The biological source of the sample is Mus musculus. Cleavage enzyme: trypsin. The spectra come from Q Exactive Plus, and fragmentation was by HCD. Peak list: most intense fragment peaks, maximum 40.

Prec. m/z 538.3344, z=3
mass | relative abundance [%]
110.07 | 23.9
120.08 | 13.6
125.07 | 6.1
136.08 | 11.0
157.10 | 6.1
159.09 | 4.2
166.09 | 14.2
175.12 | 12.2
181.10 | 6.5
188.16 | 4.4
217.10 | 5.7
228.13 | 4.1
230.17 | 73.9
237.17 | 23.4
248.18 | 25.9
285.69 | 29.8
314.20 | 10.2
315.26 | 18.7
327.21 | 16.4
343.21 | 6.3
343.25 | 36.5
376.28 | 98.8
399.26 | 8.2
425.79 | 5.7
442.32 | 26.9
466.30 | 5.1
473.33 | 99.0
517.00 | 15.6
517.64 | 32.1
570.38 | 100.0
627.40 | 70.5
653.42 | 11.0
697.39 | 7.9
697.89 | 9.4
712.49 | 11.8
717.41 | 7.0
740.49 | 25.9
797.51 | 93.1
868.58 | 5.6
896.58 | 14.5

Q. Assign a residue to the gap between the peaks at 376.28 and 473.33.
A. The residue matching the gap of 97.05 is proline (P), residue mass 97.05.

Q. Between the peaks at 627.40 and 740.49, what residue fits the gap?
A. The peaks are 113.09 apart, matching leucine or isoleucine (L/I) with residue mass 113.08.

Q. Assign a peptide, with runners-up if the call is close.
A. [TMT6plex]-IVQGLGVM[Oxidation]PPK[TMT6plex] [99%]

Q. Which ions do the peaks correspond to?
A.
* 157.10 = int(GV)
* 228.13 = int(VQ)
* 230.17 = cleaved tag
* 237.17 = y2++
* 285.69 = y3++
* 315.26 = a1
* 343.25 = b1
* 376.28 = y1
* 442.32 = b2
* 473.33 = y2
* 517.00 = p-CH4SO+++
* 570.38 = b3
* 627.40 = b4
* 653.42 = y4-CH4SO
* 712.49 = a5
* 717.41 = y4
* 740.49 = b5
* 797.51 = b6
* 868.58 = a7
* 896.58 = b7